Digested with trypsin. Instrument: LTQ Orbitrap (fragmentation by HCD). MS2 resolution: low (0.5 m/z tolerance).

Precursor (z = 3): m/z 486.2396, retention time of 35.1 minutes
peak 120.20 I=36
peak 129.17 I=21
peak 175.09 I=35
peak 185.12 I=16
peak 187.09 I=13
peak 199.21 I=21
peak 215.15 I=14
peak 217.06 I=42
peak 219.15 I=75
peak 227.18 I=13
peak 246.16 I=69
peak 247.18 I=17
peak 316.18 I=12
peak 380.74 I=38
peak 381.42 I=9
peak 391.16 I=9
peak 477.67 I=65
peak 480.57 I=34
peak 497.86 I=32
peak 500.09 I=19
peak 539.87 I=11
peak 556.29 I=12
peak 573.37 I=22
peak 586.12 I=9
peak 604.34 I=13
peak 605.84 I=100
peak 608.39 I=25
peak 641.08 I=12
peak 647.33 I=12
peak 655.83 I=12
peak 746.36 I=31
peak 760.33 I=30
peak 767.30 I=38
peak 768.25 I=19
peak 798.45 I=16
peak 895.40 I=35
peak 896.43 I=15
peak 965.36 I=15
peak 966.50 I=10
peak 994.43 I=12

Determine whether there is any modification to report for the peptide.
No, none.

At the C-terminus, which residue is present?
That is arginine (R).

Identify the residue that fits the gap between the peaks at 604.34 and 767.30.
Delta = 162.96; match: tyrosine (Y) (residue mass 163.06).

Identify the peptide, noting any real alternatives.
FVSEVQYDKDAR, 99%

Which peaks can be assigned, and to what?
175.09 [y1]; 246.16 [y2]; 604.34 [y5]; 767.30 [y6]; 895.40 [y7]; 994.43 [y8]; 497.86 [y8 2+]; 605.84 [y10 2+]; 316.18 [b3-H2O]; 539.87 [b9-H2O 2+]; 219.15 [a2]; 480.57 [prec-H2O 3+]; 120.20 [immonium F]; 768.25 [y6 isotope]; 896.43 [y7 isotope]

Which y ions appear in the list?
y1, y2, y5, y6, y7, y8 and y10.

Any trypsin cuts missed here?
1 missed, following K9.

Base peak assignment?
You are looking at y10 2+ at m/z 605.84, which corresponds to the last 10 residues (SEVQYDKDAR), charge 2+.